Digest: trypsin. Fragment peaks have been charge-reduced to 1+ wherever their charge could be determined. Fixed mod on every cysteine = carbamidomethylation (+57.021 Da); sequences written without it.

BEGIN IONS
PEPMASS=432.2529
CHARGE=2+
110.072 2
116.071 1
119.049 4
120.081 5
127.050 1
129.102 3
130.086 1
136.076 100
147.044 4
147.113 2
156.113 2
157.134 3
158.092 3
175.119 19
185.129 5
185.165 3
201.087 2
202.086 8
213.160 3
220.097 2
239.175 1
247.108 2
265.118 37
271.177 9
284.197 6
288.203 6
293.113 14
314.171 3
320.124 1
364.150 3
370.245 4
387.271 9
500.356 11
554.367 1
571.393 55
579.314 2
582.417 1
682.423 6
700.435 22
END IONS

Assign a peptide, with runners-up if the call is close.
YEALVLR - 0.99

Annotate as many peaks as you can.
  136.076 immonium Y
  157.134 internal AL-CO
  158.092 y1-NH3+
  175.119 y1+
  185.129 internal AL
  185.165 internal LV-CO
  201.087 internal EA
  213.160 internal LV
  265.118 a2+
  271.177 y2-NH3+
  284.197 internal ALV
  288.203 y2+
  293.113 b2+
  314.171 internal EAL
  364.150 b3+
  370.245 y3-NH3+
  387.271 y3+
  500.356 y4+
  554.367 y5-NH3+
  571.393 y5+
  682.423 y6-H2O+
  700.435 y6+